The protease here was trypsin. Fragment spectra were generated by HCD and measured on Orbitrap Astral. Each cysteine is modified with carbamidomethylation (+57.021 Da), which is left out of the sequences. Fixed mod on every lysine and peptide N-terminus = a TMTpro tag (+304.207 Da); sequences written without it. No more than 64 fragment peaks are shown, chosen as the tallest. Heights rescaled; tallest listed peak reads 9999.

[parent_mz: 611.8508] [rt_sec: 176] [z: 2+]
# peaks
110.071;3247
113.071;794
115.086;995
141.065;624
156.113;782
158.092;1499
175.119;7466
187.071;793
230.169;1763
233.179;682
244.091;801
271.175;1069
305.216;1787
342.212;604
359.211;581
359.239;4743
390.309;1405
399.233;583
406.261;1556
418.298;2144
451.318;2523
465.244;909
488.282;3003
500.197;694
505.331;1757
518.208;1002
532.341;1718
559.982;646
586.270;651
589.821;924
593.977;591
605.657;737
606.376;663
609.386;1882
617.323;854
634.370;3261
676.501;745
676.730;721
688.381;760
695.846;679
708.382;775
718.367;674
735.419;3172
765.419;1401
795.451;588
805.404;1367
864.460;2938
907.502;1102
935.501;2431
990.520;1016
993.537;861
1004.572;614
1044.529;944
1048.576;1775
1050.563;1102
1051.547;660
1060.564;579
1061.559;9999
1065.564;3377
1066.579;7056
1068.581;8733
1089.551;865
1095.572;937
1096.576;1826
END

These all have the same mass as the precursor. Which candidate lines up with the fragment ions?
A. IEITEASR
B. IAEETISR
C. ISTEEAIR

The answer is ISTEEAIR, option C. Matched b and y ion counts: 4 for A, 4 for B and 13 for C.

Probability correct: 0.99
Peak identities:
158.092  y1-NH3
175.119  y1
271.175  y2-NH3
305.216  intact tag
342.212  y3-NH3
359.239  y3
418.298  b1
488.282  y4
505.331  b2
606.376  b3
617.323  y5
718.367  y6
735.419  b4
805.404  y7
864.460  b5
907.502  a6
935.501  b6
1048.576  b7